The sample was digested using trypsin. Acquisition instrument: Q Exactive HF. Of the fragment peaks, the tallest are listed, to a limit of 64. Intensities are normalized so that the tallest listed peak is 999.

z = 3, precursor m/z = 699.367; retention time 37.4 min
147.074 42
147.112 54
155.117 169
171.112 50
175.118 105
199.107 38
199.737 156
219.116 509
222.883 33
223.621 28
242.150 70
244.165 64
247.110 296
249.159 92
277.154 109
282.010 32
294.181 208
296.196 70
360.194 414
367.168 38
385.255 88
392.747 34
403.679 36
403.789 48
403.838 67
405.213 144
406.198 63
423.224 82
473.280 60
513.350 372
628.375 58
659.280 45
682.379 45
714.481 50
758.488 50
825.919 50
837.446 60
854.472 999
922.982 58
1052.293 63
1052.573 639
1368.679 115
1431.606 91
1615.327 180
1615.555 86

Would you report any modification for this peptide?
Yes, namely oxidation on M1.

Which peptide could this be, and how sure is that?
M(+15.99)VLIQQSNNPTPEDKPLR (high)

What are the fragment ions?
internal-PT-CO = 171.112; y(1) = 175.118; internal-PT = 199.107; a(2) = 219.116; internal-IQ = 242.150; b(2) = 247.110; b(3)-CH4SO = 296.196; b(3) = 360.194; y(3) = 385.255; b(4) = 473.280; y(4) = 513.350; y(5) = 628.375; y(7)-NH3 = 837.446; y(7) = 854.472; y(9) = 1052.573

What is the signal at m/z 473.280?
The peak at m/z 473.280 is b(4): the first 4 residues (MVLI), charge 1+.

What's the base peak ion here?
The peak at m/z 854.472 is the ion y(7), which here means the last 7 residues (PEDKPLR), charge 1+.

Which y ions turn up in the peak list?
y1, y3, y4, y5, y7 and y9.

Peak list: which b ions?
b2, b3 and b4.